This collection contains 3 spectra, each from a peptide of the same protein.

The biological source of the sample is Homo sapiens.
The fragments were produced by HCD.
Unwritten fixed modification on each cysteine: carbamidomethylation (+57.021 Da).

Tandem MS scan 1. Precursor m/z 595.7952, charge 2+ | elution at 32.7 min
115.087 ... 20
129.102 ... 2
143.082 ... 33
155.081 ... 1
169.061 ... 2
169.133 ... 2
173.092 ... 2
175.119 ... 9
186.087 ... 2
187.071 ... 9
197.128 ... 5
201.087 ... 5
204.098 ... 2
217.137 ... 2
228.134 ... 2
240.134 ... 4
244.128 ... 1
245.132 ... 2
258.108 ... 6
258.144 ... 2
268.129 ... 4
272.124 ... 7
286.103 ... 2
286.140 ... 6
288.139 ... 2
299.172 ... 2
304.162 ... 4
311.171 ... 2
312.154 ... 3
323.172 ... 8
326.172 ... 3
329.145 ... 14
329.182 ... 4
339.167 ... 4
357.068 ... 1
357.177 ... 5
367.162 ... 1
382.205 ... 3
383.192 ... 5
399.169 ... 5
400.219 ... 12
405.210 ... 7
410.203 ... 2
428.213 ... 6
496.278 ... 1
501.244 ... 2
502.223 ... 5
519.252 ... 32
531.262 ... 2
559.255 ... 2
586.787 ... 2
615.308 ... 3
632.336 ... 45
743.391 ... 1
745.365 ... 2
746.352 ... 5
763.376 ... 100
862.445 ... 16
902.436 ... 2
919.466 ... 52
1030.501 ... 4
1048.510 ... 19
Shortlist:
  AAEGVMLNTER (very high, 99%)
Fragment matches:
y6: 763.376
y8: 919.466
y5: 632.336
b2: 143.082
y4: 519.252
a2: 115.087
y9: 1048.510
y7: 862.445
b4: 329.145
a5: 400.219
int(EG): 187.071
y1: 175.119
y3: 405.210
b3: 272.124
int(EGV): 286.140
int(AEG): 258.108
b5: 428.213
int(AE): 201.087
y4-NH3: 502.223
int(AEGV): 357.177
y6-NH3: 746.352
int(EGV-H2O): 268.129
y9-H2O: 1030.501
int(LNT): 329.182
y2: 304.162
y5-NH3: 615.308
y8-NH3: 902.436
int(LN): 228.134
int(GVM): 288.139
int(AE-CO): 173.092
y4-H2O: 501.244
int(EG-H2O): 169.061
b5-H2O: 410.203
parent-H2O++: 586.787
int(ML): 245.132
int(ML-CO): 217.137
y6-H2O: 745.365
a6: 531.262
b6: 559.255
int(LNT-H2O): 311.171
a3: 244.128

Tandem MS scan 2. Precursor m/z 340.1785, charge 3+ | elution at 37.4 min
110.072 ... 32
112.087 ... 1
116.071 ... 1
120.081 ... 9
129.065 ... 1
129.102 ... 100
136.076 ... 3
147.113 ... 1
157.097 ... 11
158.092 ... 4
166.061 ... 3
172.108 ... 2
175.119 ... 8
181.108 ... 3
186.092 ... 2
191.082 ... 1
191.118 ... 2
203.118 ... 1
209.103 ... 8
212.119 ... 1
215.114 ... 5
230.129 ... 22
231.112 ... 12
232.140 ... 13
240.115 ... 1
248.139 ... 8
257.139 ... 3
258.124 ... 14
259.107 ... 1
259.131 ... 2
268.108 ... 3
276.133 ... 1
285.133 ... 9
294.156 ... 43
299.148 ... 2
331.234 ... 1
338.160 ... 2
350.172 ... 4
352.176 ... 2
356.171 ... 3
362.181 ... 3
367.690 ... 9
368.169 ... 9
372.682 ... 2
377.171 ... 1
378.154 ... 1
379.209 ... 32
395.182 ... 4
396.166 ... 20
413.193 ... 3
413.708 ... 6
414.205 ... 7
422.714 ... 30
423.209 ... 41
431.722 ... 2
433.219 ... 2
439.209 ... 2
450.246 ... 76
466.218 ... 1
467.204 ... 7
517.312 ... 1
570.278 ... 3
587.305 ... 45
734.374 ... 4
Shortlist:
  GVQFHAFGR (very high, 99%)
Fragment matches:
a2: 129.102
y4: 450.246
y5: 587.305
y5++: 294.156
y7-NH3++: 423.209
y3: 379.209
H immonium: 110.072
y2: 232.140
b2: 157.097
int(FH): 285.133
F immonium: 120.081
y6++: 367.690
y1: 175.119
int(HA): 209.103
int(QF-CO): 248.139
y2-NH3: 215.114
y6: 734.374
y1-NH3: 158.092
int(FH-CO): 257.139
int(QFH): 413.193
int(HA-CO): 181.108
y3-NH3: 362.181
int(FHA): 356.171
y5-NH3: 570.278
y4-NH3: 433.219
y7++: 431.722
int(QF): 276.133
R-NH3 immonium: 112.087

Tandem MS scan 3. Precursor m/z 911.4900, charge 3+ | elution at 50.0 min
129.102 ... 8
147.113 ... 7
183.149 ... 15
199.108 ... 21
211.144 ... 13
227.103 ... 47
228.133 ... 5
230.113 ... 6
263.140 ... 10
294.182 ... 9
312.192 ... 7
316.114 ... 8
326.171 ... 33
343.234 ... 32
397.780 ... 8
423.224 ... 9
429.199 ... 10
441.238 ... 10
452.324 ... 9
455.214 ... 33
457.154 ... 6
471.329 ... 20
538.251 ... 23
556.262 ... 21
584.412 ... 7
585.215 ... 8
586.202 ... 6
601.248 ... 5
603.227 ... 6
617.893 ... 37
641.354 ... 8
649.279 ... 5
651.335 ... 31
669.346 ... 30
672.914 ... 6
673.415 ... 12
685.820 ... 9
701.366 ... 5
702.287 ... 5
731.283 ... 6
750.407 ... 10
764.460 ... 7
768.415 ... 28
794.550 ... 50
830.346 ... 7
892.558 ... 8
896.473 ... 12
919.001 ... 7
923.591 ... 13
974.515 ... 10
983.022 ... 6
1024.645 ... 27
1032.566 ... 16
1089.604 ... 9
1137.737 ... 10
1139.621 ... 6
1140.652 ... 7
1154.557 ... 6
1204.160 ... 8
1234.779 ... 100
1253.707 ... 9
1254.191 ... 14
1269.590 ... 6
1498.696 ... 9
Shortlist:
  PEVETIVQEEDTQPLTEPIIKPVK (very high, 99%)
Fragment matches:
y11: 1234.779
y7: 794.550
b2: 227.103
y11++: 617.893
b3: 326.171
b4: 455.214
y3: 343.234
b6-H2O: 651.335
b6: 669.346
b7: 768.415
y9: 1024.645
b5-H2O: 538.251
a2: 199.108
b5: 556.262
y4: 471.329
y18++: 1032.566
int(PL-CO): 183.149
y8: 923.591
int(PL): 211.144
b8: 896.473
y12-NH3++: 673.415
y17-NH3++: 974.515
b7-H2O: 750.407
int(PLTE): 441.238
int(PIIK): 452.324
int(PLT-H2O): 294.182
b13: 1498.696
y21++: 1204.160
a6: 641.354
y7++: 397.780
y1-H2O: 129.102
y16++: 919.001
int(PLT): 312.192
y1: 147.113
y5: 584.412
b10: 1154.557
b11: 1269.590
int(TQ): 230.113
y12-H2O++: 672.914
int(VQ): 228.133

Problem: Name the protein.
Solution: 116 kDa U5 small nuclear ribonucleoprotein component (EFTUD2, Q15029).

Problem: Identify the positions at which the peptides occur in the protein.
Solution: PEVETIVQEEDTQPLTEPIIKPVK (75-98), AAEGVMLNTER (231-241), GVQFHAFGR (487-495).

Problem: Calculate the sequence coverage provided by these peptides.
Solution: Residues covered: 44; residues in the protein: 972; coverage: 5%.